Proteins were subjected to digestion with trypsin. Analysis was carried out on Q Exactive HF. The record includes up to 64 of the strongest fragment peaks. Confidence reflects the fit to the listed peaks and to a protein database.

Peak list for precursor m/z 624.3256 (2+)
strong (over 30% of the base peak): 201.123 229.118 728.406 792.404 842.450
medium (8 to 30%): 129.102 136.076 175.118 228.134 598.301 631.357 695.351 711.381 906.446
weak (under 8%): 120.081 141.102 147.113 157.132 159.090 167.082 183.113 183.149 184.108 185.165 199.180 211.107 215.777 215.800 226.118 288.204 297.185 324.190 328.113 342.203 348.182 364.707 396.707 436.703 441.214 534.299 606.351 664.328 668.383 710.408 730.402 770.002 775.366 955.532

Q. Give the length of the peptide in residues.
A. Residue count: 10.

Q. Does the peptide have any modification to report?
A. The answer is yes: oxidation on M8.

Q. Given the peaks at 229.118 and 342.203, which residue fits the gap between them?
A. That is a gap of 113.085, so it matches leucine or isoleucine (L/I) (residue mass 113.084).

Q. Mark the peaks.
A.
175.118  y1 +R
288.204  y2 +I
598.301  y4 +YM[+15.9949]
695.351  y5 +P
348.182  y5²⁺
792.404  y6 +P
396.707  y6²⁺
906.446  y7 +N
229.118  b2 +DL
342.203  b3 +I
534.299  y4-CH4SO
631.357  y5-CH4SO
728.406  y6-CH4SO
364.707  y6-CH4SO²⁺
842.450  y7-CH4SO
955.532  y8-CH4SO
211.107  b2-H2O
324.190  b3-H2O
201.123  a2
228.134  internal IN
136.076  Imm-Y

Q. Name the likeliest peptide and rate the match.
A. DLINPPYM[+15.9949]IR (prob. 99%)